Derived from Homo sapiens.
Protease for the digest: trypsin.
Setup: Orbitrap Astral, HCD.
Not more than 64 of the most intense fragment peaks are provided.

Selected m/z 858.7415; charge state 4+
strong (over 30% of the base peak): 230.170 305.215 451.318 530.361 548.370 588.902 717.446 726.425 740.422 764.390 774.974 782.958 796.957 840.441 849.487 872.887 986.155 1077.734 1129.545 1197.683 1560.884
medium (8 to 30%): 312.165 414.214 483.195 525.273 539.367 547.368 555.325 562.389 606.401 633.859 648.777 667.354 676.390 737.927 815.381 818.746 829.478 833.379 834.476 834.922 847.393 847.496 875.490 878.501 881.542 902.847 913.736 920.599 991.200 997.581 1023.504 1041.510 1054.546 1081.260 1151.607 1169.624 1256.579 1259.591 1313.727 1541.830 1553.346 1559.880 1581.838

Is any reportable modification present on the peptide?
Yes, this peptide carries a TMTpro tag on the N-terminus, a TMTpro tag on K1, a TMTpro tag on K16 and a TMTpro tag on K18.

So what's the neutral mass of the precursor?
Result 3430.937 Da; calc: (m/z − 1.00728) × 4.

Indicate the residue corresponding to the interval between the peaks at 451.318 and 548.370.
Gap 97.052: proline (P), residue mass 97.053.

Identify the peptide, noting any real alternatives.
[TMTpro]-K[TMTpro]NEELEQLYQDQEVPK[TMTpro]PK[TMTpro] (secure)

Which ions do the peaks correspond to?
| m/z | ion |
|---|---|
| 305.215 | whole tag |
| 451.318 | y1 |
| 530.361 | y2-H2O |
| 539.367 | y4 2+ |
| 548.370 | y2 |
| 555.325 | b4 2+ |
| 588.902 | y5 2+ |
| 676.390 | b6 2+ |
| 717.446 | y7 2+ |
| 740.422 | b7 2+ |
| 774.974 | y8 2+ |
| 796.957 | b8 2+ |
| 878.501 | b9 2+ |
| 1077.734 | y4 |
| 1169.624 | b14-NH3 2+ |

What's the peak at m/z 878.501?
The annotation at m/z 878.501 is b9 2+, which stands for the first 9 residues (KNEELEQLY), charge 2+.

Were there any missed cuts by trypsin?
1, located after K1.

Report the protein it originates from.
Pyridoxine-5'-phosphate oxidase (PNPO, Q9NVS9), residues 187 to 204.

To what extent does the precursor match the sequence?
Calculated m/z 858.7436 implies an error of -2.5 ppm.